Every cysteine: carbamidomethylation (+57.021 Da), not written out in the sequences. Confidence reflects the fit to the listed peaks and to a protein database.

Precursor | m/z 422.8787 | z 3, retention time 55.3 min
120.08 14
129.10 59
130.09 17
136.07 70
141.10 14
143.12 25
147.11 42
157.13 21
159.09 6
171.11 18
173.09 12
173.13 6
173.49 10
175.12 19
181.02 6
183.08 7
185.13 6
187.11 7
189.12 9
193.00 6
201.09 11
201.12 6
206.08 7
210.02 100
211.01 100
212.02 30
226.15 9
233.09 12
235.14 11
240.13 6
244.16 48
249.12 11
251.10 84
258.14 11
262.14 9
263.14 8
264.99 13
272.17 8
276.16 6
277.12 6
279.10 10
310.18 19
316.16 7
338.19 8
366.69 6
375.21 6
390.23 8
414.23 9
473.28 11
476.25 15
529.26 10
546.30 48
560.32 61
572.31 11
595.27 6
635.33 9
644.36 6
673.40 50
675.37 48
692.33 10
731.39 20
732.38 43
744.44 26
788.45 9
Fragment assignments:
  251.10 a2
  136.07 imm(Y)
  129.10 y1-18
  675.37 y6
  147.11 y1
  130.09 y1-17
  279.10 b2
  788.45 y7
  414.23 internal N(deam)GLK
  262.14 y2
  338.19 y6^2
  390.23 y3
  187.11 y3-17^2
Sequence: DYEALN(deam)GLKDK
Match confidence: 70%
Precursor neutral mass: 1265.614 Da

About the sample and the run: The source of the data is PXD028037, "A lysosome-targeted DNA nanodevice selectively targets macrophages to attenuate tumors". Source organism: Mus musculus. enzyme=trypsin. MS/MS on Orbitrap Fusion Lumos, fragmentation by HCD.